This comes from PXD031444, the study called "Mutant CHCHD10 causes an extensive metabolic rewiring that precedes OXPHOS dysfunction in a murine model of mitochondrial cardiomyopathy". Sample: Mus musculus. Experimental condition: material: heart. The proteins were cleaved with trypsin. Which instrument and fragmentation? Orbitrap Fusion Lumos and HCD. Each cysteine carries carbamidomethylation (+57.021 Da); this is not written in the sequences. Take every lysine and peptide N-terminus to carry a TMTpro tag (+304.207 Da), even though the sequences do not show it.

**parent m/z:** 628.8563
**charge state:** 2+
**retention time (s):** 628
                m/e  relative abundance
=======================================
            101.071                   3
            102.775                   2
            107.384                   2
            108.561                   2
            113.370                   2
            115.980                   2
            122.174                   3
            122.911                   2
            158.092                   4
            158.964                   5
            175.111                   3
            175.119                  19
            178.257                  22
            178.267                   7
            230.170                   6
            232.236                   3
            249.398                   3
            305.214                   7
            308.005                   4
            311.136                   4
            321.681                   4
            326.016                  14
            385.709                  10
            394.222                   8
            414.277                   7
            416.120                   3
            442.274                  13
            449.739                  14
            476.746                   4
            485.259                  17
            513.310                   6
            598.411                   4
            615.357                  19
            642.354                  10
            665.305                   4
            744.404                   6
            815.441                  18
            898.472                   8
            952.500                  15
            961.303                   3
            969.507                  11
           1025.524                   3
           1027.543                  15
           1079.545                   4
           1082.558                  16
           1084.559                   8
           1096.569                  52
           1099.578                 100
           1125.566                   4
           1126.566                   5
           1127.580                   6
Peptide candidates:
  HAEQQALR: secure, 99%
PTMs: only the fixed ones; Elemental formula: C47[13C]7H90N16[15N]2O16; Precursor mass error: +1.8 ppm; Explained intensity: 34%; Backbone bonds with an ion: 7 of 7
Fragment assignments: 175.119 (y1); 615.357 (y5); 815.441 (y7); 485.259 (b6++); 449.739 (b5++); 442.274 (b1); 969.507 (b6); 642.354 (b3); 385.709 (b4++); 898.472 (b5); 305.214 (intact tag); 414.277 (a1); 744.404 (y6); 513.310 (b2); 476.746 (b6-NH3++); 158.092 (y1-NH3); 101.071 (immonium Q)